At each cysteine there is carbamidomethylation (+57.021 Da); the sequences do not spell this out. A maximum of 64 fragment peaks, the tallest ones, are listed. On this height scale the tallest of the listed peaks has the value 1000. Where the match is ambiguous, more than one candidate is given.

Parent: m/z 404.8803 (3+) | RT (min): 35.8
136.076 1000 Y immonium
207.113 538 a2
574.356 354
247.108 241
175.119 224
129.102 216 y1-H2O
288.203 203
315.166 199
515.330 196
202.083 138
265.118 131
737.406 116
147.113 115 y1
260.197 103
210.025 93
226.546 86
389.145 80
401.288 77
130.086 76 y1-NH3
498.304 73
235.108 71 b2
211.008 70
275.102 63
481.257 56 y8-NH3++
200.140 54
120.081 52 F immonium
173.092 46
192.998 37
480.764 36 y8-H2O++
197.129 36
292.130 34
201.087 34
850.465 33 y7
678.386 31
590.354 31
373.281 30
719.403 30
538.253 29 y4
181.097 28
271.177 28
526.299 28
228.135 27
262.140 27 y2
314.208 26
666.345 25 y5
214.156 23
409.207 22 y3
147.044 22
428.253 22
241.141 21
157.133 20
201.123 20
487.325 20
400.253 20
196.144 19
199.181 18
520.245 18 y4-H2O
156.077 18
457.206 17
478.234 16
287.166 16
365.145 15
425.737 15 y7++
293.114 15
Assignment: AYQIAKEFDK (prob. 99%)
Modified residues: none
Calculated monoisotopic mass: 1211.6186 Da
Precursor error: +0.4 ppm
Backbone bonds with an ion: 7 of 9
From protein: FAD:protein FMN transferase (Ferpe_1092, H9UCF4)
Protein positions: 200-209
Organism: Fervidobacterium pennivorans
Observed mass: 1211.619 Da

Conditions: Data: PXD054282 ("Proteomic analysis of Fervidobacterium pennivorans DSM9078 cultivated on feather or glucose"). The sample was taken from Fervidobacterium pennivorans DSM 9078. The sample: strain: DSM 9078; genome: CP003260. enzyme=trypsin. Mass spectrometer used: Orbitrap Exploris 480.